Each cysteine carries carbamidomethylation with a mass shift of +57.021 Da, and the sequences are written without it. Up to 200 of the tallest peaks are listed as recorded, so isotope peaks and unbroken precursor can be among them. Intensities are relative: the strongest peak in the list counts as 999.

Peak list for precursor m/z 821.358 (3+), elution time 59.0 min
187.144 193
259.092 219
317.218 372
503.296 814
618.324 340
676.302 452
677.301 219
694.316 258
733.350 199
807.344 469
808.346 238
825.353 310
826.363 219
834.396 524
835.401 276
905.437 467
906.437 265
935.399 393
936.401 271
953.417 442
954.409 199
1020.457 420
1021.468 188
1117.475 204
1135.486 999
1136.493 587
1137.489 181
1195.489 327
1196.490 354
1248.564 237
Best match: EEIAHNMQCTLDDATDDWGIK [secure, 99%]
Modified residues: only the fixed ones
Chemical formula: C102H156N28O39S2
Monoisotopic mass: 2461.0526 Da
Bonds covered: 13 of 20
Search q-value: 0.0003
Protein match: Stomatin (STOM, A0AAA9RSI1)
Protein positions: 168-188
Residues the ladder does not order: I3-N6, C9-T10, G19-K21
Peak labels: 259.092 b2, 317.218 y3, 503.296 y4, 618.324 y5, 676.302 b6-H2O, 677.301 b6-H2O M+1, 694.316 b6, 733.350 y6, 807.344 b7-H2O, 808.346 b7-H2O M+1, 825.353 b7, 826.363 b7 M+1, 834.396 y7, 835.401 y7 M+1, 905.437 y8, 906.437 y8 M+1, 935.399 b8-H2O, 936.401 b8-H2O M+1, 953.417 b8, 1020.457 y9, 1021.468 y9 M+1, 1117.475 y10-H2O, 1135.486 y10, 1136.493 y10 M+1, 1137.489 y10 M+2, 1196.490 b10-H2O, 1248.564 y11

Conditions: Taxon: Bos taurus. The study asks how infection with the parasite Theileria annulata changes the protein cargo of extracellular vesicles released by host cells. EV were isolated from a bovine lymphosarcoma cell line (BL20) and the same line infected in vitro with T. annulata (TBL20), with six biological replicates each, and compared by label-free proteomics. Recorded for this sample: strain: TBL20 (BL20 infected with Theileria annulata Hissar); material: extracellular vesicles from culture supernatant; treatment: Theileria annulata infection; time: 12 hours conditioning; medium: RPMI with 20% EV-depleted fetal calf serum; extract: ultracentrifugation EV pellet, tryptic digest. Enzyme used for proteolysis: trypsin. The mass spectrometer used for acquisition was Q Exactive.